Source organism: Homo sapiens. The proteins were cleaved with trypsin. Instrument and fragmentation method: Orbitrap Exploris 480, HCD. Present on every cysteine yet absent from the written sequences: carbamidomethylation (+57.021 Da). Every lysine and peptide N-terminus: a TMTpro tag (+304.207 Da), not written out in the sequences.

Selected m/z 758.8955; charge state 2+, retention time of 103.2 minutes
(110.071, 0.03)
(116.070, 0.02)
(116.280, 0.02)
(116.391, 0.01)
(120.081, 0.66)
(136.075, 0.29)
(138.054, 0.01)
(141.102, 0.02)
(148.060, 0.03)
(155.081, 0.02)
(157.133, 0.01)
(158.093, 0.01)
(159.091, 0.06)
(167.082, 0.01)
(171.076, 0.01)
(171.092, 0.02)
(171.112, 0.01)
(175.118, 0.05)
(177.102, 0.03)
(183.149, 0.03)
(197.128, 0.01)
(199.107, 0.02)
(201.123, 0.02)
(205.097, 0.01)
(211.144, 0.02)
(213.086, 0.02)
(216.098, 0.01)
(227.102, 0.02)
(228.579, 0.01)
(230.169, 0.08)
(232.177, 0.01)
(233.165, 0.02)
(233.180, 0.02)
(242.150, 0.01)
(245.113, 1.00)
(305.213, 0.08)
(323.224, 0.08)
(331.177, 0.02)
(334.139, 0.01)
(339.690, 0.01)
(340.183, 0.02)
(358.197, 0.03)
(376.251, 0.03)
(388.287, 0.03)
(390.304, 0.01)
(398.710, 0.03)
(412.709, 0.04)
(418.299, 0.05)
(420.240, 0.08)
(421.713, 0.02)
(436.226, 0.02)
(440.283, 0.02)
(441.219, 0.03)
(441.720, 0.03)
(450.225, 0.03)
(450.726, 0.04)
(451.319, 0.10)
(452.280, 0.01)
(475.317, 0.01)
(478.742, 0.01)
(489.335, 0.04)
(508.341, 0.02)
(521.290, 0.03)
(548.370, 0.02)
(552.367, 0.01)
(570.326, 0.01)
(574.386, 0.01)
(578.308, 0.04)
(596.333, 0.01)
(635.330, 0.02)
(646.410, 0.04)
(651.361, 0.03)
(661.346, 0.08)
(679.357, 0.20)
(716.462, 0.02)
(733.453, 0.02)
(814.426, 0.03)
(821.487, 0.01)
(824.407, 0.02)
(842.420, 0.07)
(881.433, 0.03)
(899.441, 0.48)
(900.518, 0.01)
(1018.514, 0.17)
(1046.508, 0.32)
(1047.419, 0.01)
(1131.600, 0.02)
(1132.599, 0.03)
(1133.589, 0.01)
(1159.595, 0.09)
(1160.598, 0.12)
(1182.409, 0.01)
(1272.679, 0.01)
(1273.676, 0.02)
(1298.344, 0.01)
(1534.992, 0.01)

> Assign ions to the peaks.
  148.06 y1 +E
  245.11 y2 +P
  358.20 y3 +L
  420.24 b1 +D
  521.29 b2 +T
  578.31 b3 +G
  679.36 b4 +T
  842.42 b5 +Y
  899.44 b6 +G
  1046.51 b7 +F
  1159.60 b8 +L
  1272.68 b9 +L
  227.10 y2-H2O
  340.18 y3-H2O
  661.35 b4-H2O
  824.41 b5-H2O
  881.43 b6-H2O
  651.36 a4
  814.43 a5
  1018.51 a7
  1131.60 a8
  177.10 internal-GF-CO
  183.15 internal-LP-CO
  205.10 internal-GF
  211.14 internal-LP
  120.08 immonium F
  136.08 immonium Y
  305.21 intact tag
  1132.60 a8 13C
  1160.60 b8 13C

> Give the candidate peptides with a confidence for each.
- DTGTYGFLLPE (confidence 0.99)

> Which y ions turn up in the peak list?
y1, y2 and y3.

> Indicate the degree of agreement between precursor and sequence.
We calculate m/z 758.8964, so the error is -1.1 ppm.

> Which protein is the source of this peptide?
Carboxypeptidase B2 (CPB2, Q96IY4), residues 388 to 398.

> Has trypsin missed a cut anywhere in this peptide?
There are none.